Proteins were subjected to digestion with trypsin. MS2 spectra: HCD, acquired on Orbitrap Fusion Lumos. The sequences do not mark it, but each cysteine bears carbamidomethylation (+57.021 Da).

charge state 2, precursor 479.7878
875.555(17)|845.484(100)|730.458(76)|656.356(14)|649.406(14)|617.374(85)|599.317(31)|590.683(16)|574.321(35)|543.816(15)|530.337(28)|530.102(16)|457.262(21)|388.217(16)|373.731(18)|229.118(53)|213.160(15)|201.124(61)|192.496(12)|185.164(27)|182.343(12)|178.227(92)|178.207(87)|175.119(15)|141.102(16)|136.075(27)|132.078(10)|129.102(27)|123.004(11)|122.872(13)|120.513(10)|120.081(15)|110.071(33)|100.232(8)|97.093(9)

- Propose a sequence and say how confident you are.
  LDLSK(+114.04)LR, 0.99

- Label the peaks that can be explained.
  845.484 y6, 617.374 y4, 730.458 y5, 201.124 a2, 229.118 b2, 530.337 y3, 175.119 y1

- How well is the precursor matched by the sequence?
  Compared with the calculated m/z (479.7876), the error amounts to +0.3 ppm.

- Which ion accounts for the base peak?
  The signal at m/z 845.484 corresponds to y6, namely the last 6 residues (DLSKLR), charge 1+.